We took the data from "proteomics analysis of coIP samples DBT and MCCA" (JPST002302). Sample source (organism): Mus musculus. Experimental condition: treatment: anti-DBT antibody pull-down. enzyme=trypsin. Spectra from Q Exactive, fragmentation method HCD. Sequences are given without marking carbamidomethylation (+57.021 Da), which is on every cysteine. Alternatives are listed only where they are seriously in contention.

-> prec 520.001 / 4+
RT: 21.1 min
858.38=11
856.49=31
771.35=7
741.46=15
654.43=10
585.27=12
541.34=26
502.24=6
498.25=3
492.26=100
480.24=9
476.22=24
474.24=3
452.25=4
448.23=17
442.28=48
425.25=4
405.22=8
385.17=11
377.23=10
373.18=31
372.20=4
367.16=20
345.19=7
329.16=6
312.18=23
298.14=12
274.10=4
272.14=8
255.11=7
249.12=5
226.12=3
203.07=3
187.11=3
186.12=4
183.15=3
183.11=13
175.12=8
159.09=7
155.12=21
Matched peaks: 159.09 W immonium, 175.12 y1, 312.18 y2, 373.18 b7-NH3 2+, 585.27 y5, 771.35 y6, 858.38 y7
Suggested sequence: GDVYKAQIMNVSWSADHR
Confidence: highly likely
Other possibilities: nothing close
Mods: none | Theoretical neutral mass: 2075.9847 Da | Bond coverage: 5 of 17 | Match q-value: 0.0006 | Organism: Mus musculus | Measured neutral mass: 2075.975 Da